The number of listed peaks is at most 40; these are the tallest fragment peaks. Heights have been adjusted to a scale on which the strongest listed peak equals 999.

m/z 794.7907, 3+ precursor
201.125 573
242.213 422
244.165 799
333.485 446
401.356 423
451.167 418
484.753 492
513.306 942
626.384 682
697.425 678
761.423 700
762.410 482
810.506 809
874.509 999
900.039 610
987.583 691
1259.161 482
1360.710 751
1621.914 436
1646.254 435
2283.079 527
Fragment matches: 244.165 -> y2; 513.306 -> y5; 626.384 -> y6; 697.425 -> y7; 761.423 -> b6; 810.506 -> y8; 874.509 -> b7; 987.583 -> b8; 1360.710 -> b11; 1621.914 -> y15
Peptide matches:
- K[+57.0215]FSVLELIEDEVLLALPTAPK [35%]
- none of these [65%]

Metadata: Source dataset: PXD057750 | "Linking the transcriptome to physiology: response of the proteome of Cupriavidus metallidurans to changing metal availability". Organism of origin: Cupriavidus metallidurans CH34. Sample conditions: medium: Tris-buffered mineral salt medium with sodium gluconate. Protein cleavage by trypsin. Instrument: Orbitrap Exploris 480; fragmentation: HCD.